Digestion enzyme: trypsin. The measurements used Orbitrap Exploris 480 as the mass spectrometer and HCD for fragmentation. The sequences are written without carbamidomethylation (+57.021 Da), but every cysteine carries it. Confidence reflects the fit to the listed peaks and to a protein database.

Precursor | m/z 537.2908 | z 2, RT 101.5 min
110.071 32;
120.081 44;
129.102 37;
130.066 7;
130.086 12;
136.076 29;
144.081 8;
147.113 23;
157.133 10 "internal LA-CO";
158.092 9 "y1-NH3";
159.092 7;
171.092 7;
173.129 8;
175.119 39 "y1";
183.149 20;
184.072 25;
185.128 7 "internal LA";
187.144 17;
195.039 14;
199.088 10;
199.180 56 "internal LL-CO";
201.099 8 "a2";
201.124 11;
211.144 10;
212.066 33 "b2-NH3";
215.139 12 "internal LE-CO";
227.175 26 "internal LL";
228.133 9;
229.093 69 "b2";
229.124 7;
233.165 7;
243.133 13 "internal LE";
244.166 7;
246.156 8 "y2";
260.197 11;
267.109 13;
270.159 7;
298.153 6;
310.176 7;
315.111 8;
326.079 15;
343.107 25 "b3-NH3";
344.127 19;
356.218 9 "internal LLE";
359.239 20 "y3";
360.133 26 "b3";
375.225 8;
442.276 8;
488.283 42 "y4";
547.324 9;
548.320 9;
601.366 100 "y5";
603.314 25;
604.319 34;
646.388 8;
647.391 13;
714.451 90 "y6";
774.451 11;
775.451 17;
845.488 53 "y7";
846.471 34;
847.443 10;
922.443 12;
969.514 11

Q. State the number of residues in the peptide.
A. The peptide is 9 residues long.

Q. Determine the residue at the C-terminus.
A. R, that is, arginine.

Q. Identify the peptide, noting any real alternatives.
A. NNMLLELAR (near certain)